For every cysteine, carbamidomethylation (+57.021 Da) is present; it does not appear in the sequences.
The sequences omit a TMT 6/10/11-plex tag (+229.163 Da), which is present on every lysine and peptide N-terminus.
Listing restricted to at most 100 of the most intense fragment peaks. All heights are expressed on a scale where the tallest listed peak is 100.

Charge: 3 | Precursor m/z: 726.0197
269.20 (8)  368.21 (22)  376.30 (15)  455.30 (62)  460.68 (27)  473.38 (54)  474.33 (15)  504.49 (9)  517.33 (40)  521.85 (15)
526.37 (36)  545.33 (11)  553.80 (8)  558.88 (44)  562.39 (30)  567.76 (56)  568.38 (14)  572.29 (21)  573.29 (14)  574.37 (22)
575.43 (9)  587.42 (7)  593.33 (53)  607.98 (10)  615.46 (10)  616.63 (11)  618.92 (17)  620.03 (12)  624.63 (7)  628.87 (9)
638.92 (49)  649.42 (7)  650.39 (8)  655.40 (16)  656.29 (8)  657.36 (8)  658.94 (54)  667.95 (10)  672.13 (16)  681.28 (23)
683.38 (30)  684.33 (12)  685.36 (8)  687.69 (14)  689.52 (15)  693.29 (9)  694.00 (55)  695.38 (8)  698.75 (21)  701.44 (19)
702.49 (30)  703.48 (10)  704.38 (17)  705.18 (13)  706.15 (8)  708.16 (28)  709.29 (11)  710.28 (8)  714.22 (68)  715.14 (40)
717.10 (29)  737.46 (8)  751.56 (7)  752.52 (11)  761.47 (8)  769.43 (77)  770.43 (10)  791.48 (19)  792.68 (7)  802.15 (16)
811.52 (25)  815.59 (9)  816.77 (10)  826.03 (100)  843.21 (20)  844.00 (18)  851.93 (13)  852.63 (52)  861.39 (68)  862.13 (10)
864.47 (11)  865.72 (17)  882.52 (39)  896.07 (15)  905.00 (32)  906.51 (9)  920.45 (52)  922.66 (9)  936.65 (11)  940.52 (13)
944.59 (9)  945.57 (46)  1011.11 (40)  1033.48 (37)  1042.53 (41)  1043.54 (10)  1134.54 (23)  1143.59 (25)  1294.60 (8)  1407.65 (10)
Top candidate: VEDM[Oxidation]AELTCLNEASVLH
Confidence: 0.99
Competing matches: none
Elemental formula: C88[13C]4H151N22[15N]O33S2 | Monoisotopic mass: 2175.0391 Da | Backbone bonds with an ion: 12 of 16 | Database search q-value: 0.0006 | Termini: one end was not made by the enzyme
Peak annotations: 269.20 = y2 | 368.21 = y3 | 455.30 = y4 | 521.85 = y9^2+ | 526.37 = y5 | 545.33 = a3 | 558.88 = b8-H2O^2+ | 567.76 = b8^2+ | 572.29 = y10^2+ | 628.87 = y11^2+ | 638.92 = b9-H2O^2+ | 655.40 = y6 | 656.29 = y6 iso1 | 693.29 = y12^2+ | 695.38 = b10-H2O^2+ | 704.38 = b10^2+ | 751.56 = y7-H2O | 761.47 = b11^2+ | 769.43 = y7 | 770.43 = y7 iso1 | 791.48 = b5 | 792.68 = b5 iso1 | 826.03 = b12^2+ | 852.63 = b13-H2O^2+ | 861.39 = b13^2+ | 882.52 = y8 | 896.07 = b14-H2O^2+ | 905.00 = b14^2+ | 920.45 = b6 | 945.57 = b15-H2O^2+ | 1011.11 = b16^2+ | 1033.48 = b7 | 1042.53 = y9 | 1043.54 = y9 iso1 | 1134.54 = b8 | 1143.59 = y10 | 1294.60 = b9 | 1407.65 = b10

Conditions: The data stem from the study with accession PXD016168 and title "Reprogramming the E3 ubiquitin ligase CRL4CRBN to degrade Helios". Sample organism: Homo sapiens. Sample conditions: run type: fraction series; strain: Jurkat; material: cells; health: T-cell acute lymphoblastic leukemia cell line; time: 4 hours; tmt channels: vehicle (DMSO) x3, ALV1 1 µM, ALV2 1 µM; fraction: 7. Digestion enzyme: trypsin. Precursors were fragmented using CID; instrument: Orbitrap Fusion Lumos. Fragment masses are of low resolution, good to about 0.5 m/z.